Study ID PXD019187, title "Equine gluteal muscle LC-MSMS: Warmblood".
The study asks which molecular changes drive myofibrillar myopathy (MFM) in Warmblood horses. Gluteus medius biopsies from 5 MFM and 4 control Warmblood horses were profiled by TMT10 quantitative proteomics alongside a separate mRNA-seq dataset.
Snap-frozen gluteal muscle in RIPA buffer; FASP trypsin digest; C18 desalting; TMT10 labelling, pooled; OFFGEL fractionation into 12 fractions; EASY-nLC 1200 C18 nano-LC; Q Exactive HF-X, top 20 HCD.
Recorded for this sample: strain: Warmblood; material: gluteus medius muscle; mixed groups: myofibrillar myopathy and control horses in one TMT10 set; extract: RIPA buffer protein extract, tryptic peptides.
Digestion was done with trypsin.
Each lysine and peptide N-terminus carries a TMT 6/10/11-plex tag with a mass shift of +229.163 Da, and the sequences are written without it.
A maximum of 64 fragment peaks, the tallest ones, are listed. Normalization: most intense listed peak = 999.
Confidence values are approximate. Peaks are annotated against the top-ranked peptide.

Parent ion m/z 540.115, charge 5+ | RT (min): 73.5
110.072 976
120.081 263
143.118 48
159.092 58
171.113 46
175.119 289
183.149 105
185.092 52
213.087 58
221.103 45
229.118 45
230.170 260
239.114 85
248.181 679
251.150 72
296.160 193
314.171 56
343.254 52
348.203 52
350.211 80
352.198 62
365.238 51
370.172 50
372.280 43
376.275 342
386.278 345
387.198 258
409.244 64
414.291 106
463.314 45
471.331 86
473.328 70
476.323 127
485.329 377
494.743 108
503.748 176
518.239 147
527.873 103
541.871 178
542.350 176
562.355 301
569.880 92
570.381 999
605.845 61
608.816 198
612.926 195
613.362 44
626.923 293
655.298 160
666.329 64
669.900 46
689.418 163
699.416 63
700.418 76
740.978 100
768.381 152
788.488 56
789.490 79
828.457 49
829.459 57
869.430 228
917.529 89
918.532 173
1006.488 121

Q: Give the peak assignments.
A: 570.381: b7++, 110.072: immonium H, 485.329: b5++, 386.278: b3++, 626.923: b8++, 175.119: y1, 230.170: tag ion, 387.198: y3, 869.430: y7, 608.816: y10++, 541.871: b6++, 503.748: y8++, 655.298: y5, 768.381: y6, 518.239: y4, 476.323: b5-H2O++, 1006.488: y8, 494.743: y8-H2O++, 414.291: b2, 740.978: b10++, 239.114: internal HT, 251.150: internal LH, 666.329: y11++, 352.198: internal LHT, 213.087: internal DP, 185.092: internal DP-CO, 348.203: internal PLH, 370.172: y3-NH3, 143.118: internal LG-CO, 171.113: internal LG, 229.118: internal ID, 221.103: internal HT-H2O

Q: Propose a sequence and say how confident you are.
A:
1) AIKPTLGLIDPLHTLHMPDR	confident, 99%

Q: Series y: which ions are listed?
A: y1, y3, y4, y5, y6, y7, y8, y10 and y11.